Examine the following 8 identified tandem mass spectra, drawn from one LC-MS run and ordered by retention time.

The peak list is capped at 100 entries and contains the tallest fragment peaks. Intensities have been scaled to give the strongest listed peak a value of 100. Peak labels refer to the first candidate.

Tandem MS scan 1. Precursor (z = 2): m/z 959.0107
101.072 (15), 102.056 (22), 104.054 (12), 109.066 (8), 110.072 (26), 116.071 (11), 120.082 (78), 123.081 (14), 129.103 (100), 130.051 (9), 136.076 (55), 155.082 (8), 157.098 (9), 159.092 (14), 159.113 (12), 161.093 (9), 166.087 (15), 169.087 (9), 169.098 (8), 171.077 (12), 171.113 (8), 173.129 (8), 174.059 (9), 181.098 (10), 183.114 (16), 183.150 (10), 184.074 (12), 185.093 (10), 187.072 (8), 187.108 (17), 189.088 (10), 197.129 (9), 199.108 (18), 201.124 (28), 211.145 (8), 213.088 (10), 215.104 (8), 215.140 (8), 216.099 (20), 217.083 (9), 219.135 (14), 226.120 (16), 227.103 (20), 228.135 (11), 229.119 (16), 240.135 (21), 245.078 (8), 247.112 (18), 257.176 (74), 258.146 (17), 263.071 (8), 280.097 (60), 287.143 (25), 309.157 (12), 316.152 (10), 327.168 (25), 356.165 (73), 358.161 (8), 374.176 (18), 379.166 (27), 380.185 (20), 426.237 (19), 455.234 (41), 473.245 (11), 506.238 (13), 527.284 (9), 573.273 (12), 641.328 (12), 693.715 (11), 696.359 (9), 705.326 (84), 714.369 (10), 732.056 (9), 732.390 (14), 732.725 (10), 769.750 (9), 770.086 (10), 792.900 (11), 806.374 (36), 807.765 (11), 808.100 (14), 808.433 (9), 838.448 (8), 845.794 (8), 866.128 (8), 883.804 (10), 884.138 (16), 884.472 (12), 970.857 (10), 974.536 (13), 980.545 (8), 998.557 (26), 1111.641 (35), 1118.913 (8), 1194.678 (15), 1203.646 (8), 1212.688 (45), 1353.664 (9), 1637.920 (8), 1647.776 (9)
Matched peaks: Q immonium = 101.072, E immonium = 102.056, M immonium = 104.054, a2 = 129.103, b2 = 157.098, y2-CH4SO = 216.099, b3-H2O = 240.135, b3 = 258.146, y2-NH3 = 263.071, y2 = 280.097, int PTQ-H2O = 309.157, int TVD = 316.152, int PTQ = 327.168, int DEL = 358.161, y3 = 379.166, int PTQV = 426.237, int PTQVM(ox) = 573.273, y6-CH4SO = 641.328, b7-H2O = 696.359, y6 = 705.326, b7 = 714.369, y7 = 806.374, b17-NH3++ = 884.472, b10-H2O = 980.545, b10 = 998.557, b11 = 1111.641, b12-H2O = 1194.678, y11 = 1203.646, b12 = 1212.688, b16 = 1637.920
Ranked matches:
#1 GVTVDELGKVLTPTQVM(ox)N (90%)

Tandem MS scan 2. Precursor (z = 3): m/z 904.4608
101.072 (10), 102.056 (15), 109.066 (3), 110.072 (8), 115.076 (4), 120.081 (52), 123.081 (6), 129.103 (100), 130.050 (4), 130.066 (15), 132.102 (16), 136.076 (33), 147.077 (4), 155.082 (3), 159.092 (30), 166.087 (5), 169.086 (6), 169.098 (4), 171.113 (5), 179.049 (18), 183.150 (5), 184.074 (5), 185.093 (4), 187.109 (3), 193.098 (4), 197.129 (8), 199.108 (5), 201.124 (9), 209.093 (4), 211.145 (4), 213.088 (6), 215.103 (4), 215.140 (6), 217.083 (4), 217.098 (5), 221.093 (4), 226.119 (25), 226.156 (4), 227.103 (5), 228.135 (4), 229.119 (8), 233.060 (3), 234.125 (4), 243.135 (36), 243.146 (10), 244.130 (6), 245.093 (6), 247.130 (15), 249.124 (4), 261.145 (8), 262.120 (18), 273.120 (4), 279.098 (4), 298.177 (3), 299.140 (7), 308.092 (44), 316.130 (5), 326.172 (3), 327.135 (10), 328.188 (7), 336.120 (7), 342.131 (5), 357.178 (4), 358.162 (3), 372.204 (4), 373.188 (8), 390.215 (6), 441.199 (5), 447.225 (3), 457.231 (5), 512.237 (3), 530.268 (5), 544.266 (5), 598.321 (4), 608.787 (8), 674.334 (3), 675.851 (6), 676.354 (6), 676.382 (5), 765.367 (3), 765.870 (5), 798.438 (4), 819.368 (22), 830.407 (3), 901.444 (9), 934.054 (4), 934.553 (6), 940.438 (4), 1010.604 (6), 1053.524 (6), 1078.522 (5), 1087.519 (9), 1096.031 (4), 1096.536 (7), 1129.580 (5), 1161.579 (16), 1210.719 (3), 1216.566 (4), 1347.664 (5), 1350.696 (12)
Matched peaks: E immonium = 102.056, F immonium = 120.081, y1 = 132.102, Y immonium = 136.076, W immonium = 159.092, y2-H2O = 229.119, a2 = 234.125, b2-NH3 = 245.093, y2 = 247.130, b2 = 262.120, int PDI = 326.172, int GYD = 336.120, b3-H2O = 372.204, b3-NH3 = 373.188, b3 = 390.215, int PDID = 441.199, int PDIDA = 512.237, b9++ = 544.266, b10++ = 608.787, b7 = 830.407, b8 = 901.444, b9 = 1087.519, y20-CH4SO++ = 1129.580, y20++ = 1161.579, b10 = 1216.566
Ranked matches:
#1 FNKPDIDAWELRKGM(ox)NTLVGYDL (90%)

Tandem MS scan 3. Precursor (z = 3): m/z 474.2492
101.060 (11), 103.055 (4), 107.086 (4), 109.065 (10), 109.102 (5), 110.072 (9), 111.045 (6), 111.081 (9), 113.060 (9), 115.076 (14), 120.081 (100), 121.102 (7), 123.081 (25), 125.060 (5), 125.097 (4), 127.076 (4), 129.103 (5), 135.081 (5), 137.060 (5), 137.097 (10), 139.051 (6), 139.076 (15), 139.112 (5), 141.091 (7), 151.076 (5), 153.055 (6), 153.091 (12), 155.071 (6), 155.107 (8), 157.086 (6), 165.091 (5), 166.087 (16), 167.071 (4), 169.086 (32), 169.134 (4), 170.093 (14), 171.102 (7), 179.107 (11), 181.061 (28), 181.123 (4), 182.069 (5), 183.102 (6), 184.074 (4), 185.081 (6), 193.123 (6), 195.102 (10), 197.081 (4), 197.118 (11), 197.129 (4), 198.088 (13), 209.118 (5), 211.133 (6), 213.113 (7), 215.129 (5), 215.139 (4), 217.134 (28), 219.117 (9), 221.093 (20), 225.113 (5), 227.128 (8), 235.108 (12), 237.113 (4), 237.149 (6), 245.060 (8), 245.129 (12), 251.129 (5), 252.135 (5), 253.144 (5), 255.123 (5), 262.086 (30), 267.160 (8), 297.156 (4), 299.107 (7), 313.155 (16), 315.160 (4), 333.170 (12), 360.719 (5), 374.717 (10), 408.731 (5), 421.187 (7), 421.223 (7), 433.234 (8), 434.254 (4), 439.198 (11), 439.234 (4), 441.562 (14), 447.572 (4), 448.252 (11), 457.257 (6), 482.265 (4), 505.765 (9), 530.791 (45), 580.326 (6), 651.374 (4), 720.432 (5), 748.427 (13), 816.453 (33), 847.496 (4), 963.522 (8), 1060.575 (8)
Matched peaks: H immonium = 110.072, F immonium = 120.081, y1 = 166.087, b2-CH4SO = 198.088, b2-NH3 = 245.060, b2 = 262.086, b3-CH4SO = 297.156, y2 = 313.155, y6++ = 408.731, y7++ = 482.265, y8++ = 530.791, y9++ = 580.326, int PRLHF = 651.374, int PFPRLH = 748.427, y6 = 816.453, y7 = 963.522, y8 = 1060.575
Ranked matches:
#1 NM(ox)VPFPRLHFF (99%)

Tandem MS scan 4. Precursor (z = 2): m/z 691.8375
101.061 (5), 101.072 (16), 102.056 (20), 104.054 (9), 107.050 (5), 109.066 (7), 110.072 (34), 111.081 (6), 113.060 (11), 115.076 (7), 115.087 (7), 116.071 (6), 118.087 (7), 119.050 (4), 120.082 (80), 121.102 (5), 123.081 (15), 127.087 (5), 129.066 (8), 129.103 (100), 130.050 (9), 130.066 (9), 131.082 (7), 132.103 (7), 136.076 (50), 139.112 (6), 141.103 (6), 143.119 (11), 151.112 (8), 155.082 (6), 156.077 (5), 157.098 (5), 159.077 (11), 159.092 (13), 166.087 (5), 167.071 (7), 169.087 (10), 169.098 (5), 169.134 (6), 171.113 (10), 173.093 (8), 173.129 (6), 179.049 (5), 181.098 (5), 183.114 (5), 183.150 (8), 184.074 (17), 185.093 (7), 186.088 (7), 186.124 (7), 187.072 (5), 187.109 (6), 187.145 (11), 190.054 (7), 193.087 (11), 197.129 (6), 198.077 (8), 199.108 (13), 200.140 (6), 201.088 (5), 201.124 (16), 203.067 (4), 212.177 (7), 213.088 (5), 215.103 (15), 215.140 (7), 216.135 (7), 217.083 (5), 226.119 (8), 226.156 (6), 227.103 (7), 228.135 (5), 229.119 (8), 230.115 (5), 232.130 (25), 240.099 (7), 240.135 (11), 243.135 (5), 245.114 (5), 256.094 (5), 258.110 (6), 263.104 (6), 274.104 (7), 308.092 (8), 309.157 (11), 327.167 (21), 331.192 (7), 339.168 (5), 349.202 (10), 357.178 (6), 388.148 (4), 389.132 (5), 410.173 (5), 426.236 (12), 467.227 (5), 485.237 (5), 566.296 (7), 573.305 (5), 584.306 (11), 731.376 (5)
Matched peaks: Q immonium = 101.072, y1 = 118.087, F immonium = 120.082, a2 = 131.082, b2 = 159.077, y2-NH3 = 215.103, a3 = 228.135, y2 = 232.130, b4-H2O = 339.168, b4 = 357.178, b5-H2O = 467.227, b5 = 485.237, b6-H2O = 566.296, b6 = 584.306, b7 = 731.376
Ranked matches:
#1 ASPTQVFFDSANV (99%)

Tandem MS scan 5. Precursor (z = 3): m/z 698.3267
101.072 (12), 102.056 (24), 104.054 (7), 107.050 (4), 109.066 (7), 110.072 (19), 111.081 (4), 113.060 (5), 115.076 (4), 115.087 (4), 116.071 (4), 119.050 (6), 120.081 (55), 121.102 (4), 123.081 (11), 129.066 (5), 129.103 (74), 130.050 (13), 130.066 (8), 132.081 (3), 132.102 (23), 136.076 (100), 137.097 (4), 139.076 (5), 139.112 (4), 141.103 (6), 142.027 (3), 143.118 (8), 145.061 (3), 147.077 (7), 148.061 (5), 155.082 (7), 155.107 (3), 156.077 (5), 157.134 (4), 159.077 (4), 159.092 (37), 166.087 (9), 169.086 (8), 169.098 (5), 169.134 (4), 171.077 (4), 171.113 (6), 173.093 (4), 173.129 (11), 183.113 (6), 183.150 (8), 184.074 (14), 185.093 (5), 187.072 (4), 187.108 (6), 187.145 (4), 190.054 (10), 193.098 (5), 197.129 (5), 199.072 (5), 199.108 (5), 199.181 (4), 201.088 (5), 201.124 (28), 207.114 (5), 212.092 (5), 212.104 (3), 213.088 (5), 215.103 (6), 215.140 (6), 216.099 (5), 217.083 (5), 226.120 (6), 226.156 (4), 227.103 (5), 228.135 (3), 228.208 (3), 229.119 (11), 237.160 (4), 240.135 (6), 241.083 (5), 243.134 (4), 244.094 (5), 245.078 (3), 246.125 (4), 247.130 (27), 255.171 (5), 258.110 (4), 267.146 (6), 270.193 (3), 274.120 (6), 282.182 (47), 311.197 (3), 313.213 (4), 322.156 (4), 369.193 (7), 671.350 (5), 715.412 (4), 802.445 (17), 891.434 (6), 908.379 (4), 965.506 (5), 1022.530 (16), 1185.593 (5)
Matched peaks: E immonium = 102.056, y1 = 132.102, Y immonium = 136.076, W immonium = 159.092, a2 = 173.129, b2-H2O = 183.113, b2 = 201.124, y2-H2O = 229.119, y2 = 247.130, b3-H2O = 369.193, y6 = 715.412, y7 = 802.445, b7 = 908.379, y8 = 965.506, y9 = 1022.530, y10 = 1185.593
Ranked matches:
#1 ISWYDNEYGYSNRVVDL (99%)

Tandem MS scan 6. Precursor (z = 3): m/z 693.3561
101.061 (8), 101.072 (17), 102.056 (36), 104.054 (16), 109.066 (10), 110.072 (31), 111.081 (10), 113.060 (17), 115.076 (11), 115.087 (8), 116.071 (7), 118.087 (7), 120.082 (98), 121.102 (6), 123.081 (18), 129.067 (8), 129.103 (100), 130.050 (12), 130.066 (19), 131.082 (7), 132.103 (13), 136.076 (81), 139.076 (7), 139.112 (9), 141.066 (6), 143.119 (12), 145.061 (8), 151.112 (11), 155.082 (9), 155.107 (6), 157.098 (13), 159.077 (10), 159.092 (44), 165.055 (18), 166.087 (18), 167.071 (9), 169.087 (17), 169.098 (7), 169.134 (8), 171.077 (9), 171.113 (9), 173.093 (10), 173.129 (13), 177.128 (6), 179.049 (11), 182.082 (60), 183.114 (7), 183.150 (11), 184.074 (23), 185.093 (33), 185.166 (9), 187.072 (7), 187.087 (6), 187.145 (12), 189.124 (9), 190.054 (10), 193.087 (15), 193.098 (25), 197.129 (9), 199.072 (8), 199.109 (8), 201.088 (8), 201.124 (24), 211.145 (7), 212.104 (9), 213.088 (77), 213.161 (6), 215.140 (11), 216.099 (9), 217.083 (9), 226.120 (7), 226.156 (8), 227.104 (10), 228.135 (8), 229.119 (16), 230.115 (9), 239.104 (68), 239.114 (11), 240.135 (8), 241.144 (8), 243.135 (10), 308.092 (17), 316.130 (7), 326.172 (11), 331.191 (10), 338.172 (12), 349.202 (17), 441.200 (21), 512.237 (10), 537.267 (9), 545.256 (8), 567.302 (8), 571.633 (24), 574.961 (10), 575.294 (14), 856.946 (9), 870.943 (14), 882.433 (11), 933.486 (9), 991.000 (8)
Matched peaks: E immonium = 102.056, M immonium = 104.054, Y immonium = 136.076, W immonium = 159.092, y1 = 182.082, a2 = 185.093, b2 = 213.088, y2 = 239.104, b3 = 326.172, y3 = 338.172, b4 = 441.200, b5 = 512.237, b15++ = 870.943, y16++ = 933.486, y17++ = 991.000
Ranked matches:
#1 PDIDAWELRKGMNTLVGY (90%)

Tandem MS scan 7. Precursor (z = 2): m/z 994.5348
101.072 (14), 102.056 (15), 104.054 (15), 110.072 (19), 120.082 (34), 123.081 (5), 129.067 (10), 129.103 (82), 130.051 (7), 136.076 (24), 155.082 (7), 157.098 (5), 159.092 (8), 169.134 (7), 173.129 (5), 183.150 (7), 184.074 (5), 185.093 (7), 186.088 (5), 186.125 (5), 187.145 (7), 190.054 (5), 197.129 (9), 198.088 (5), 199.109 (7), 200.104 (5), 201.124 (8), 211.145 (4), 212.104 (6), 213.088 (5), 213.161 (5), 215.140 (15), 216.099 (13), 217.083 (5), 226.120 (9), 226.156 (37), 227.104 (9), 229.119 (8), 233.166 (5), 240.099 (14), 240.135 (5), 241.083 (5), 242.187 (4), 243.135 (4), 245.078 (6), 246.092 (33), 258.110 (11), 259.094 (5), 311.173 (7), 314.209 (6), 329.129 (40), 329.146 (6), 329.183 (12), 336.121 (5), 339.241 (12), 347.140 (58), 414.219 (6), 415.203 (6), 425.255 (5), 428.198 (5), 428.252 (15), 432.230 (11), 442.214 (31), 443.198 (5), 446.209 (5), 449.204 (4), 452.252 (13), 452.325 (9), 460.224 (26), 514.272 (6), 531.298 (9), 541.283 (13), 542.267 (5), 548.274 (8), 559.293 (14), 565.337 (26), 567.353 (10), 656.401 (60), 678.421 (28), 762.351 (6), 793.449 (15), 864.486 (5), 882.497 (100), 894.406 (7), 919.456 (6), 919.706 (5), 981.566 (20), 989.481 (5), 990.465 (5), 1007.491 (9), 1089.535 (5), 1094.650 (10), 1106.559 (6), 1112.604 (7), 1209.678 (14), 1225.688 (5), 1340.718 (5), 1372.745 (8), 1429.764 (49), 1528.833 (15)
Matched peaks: E immonium = 102.056, M immonium = 104.054, int VG-CO = 129.103, Y immonium = 136.076, int VG = 157.098, int VP-CO = 169.134, int TL-CO = 187.145, int VP = 197.129, int NT-H2O = 198.088, int PE-CO = 199.109, int DL-CO = 201.124, int LV = 213.161, int TL = 215.140, int NT = 216.099, int PK = 226.156, int PE = 227.104, int DL = 229.119, int KI = 242.187, b2 = 246.092, int NTL-H2O = 311.173, int TLV = 314.209, b3-H2O = 329.129, int NTL = 329.183, int GYD = 336.121, int PKI = 339.241, b3 = 347.140, int NTLV = 428.252, a4 = 432.230, b4-H2O = 442.214, b4-NH3 = 443.198, int GYDL = 449.204, int PEPK = 452.252, int PKII = 452.325, b4 = 460.224, a5 = 531.298, b5-H2O = 541.283, b5-NH3 = 542.267, b5 = 559.293, int PEPKI = 565.337, int PKIID = 567.353, y6 = 656.401, int PEPKII = 678.421, b7-NH3 = 762.351, y8-H2O = 864.486, y8 = 882.497, b8 = 894.406, y9 = 981.566, b9-H2O = 989.481, b9-NH3 = 990.465, b9 = 1007.491, b10-NH3 = 1089.535, y10 = 1094.650, b10 = 1106.559, y11 = 1209.678, y12 = 1372.745, y13 = 1429.764, y14 = 1528.833
Ranked matches:
#1 MNTLVGYDLVPEPKIIDA (99%)

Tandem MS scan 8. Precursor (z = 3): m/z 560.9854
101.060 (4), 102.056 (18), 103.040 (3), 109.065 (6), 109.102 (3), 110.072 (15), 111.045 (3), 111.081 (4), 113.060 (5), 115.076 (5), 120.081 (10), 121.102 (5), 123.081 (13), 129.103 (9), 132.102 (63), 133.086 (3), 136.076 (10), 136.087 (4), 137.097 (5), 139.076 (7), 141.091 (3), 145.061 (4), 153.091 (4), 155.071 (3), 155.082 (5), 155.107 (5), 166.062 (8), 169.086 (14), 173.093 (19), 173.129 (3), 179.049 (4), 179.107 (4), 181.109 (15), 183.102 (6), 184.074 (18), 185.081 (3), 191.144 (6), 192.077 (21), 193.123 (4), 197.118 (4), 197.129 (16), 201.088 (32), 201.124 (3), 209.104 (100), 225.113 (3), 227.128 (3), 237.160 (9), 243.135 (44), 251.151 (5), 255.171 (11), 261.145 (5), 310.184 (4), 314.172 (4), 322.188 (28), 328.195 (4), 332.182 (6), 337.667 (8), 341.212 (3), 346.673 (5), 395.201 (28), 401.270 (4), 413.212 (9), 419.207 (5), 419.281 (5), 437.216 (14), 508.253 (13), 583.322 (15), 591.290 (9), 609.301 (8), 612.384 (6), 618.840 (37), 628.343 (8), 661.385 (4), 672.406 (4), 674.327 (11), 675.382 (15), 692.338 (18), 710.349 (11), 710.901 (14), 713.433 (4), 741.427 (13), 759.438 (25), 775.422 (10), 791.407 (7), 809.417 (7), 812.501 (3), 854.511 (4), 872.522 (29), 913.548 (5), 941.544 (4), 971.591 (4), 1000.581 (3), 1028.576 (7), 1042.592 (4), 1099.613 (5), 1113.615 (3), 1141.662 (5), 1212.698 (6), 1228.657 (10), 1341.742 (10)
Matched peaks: E immonium = 102.056, H immonium = 110.072, y1 = 132.102, int AT-H2O = 155.082, int AT = 173.093, int TV-CO = 173.129, a2 = 181.109, int AE = 201.088, int TV = 201.124, b2 = 209.104, y2-H2O = 243.135, int HL = 251.151, y2 = 261.145, y3-H2O = 314.172, b3 = 322.188, y6-NH3++ = 328.195, y3 = 332.182, b7-H2O++ = 346.673, b4-H2O = 419.207, b4 = 437.216, b5 = 508.253, b11++ = 583.322, b6-H2O = 591.290, b6 = 609.301, b12++ = 618.840, y6 = 672.406, b13++ = 675.382, b7-H2O = 692.338, b7 = 710.349, b14++ = 710.901, y7-H2O = 741.427, y7 = 759.438, b15++ = 775.422, b8-H2O = 791.407, b8 = 809.417, y8-H2O = 854.511, y8 = 872.522, y9 = 971.591, y13-H2O = 1341.742
Ranked matches:
#1 AHLDATTVLSRAIAEL (99%)

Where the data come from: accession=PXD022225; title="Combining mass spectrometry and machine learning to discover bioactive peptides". Biological source: Mus musculus. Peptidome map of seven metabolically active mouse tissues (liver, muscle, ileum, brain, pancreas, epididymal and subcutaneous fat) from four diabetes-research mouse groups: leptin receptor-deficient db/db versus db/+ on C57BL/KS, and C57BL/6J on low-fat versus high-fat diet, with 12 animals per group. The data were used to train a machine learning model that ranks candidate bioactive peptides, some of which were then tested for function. The sample: material: brain; strain: C57BL/KS; genotype: Lepr db/+; health: lean control; time: age 15 weeks. A protease was not used on the sample before the peptides were measured. Note that fragmentation was by HCD.